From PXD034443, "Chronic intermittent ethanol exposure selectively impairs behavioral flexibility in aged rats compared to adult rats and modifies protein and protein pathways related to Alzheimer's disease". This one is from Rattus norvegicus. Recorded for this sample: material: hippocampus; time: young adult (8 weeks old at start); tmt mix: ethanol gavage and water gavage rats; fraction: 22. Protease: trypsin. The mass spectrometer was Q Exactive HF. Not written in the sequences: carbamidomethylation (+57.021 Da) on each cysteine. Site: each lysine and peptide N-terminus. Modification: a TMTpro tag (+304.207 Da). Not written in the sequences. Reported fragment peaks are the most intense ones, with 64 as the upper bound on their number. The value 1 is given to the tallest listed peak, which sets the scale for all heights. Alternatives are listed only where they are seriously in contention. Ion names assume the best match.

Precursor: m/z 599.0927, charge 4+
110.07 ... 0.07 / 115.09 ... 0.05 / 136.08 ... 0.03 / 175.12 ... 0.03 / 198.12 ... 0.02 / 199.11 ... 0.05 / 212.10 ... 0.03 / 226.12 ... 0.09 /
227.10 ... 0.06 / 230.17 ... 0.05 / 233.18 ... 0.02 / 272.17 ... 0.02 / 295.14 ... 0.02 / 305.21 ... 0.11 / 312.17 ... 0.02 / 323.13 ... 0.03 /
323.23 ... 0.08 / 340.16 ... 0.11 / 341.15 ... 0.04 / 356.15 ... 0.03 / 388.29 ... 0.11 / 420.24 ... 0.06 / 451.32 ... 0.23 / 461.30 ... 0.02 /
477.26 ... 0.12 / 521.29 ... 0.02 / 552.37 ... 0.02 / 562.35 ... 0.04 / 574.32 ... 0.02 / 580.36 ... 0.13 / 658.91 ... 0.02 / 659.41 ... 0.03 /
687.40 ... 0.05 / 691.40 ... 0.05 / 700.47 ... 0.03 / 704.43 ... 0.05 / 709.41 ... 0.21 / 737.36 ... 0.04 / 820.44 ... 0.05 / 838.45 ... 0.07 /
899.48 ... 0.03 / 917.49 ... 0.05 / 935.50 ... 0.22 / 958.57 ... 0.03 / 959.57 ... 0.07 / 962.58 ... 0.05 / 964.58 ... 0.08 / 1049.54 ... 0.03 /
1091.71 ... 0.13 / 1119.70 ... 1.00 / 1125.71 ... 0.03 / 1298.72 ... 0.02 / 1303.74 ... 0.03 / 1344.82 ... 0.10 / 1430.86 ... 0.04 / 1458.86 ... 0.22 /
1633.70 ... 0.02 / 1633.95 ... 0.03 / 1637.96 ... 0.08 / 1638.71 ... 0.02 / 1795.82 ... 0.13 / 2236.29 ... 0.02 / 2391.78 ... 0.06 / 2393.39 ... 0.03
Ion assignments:
* 451.32 = y1 +K
* 580.36 = y2 +E
* 709.41 = y3 +E
* 838.45 = y4 +E
* 935.50 = y5 +P
* 1049.54 = y6 +N
* 420.24 = b1 +D
* 477.26 = b2 +G
* 574.32 = b3 +P
* 687.40 = b4 +L
* 1119.70 = b5 +K
* 1344.82 = b7 +PQ
* 1458.86 = b8 +N
* 562.35 = y2-H2O
* 691.40 = y3-H2O
* 820.44 = y4-H2O
* 917.49 = y5-H2O
* 659.41 = a4
* 1091.71 = a5
* 1430.86 = a8
* 198.12 = int PQ-CO
* 199.11 = int PE-CO
* 212.10 = int NP
* 226.12 = int PQ
* 227.10 = int PE
* 323.13 = int NPE-H2O
* 340.16 = int PQN
* 341.15 = int NPE
* 356.15 = int PEE
* 700.47 = int GPLK
* 305.21 = intact tag
Ranking:
- DGPLKPQNPEEEK (prob. 0.99)
PTMs: only the fixed ones
Intensity explained: 71%
Backbone bonds with an ion: 11 of 12
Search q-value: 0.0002
Protein: Zinc transporter SLC39A7 (Slc39a7, Q6MGB4)
Location: 297-309
Protein's organism: Rattus norvegicus
Observed mass: 2392.342 Da
Stretches of unproven order: P6-Q7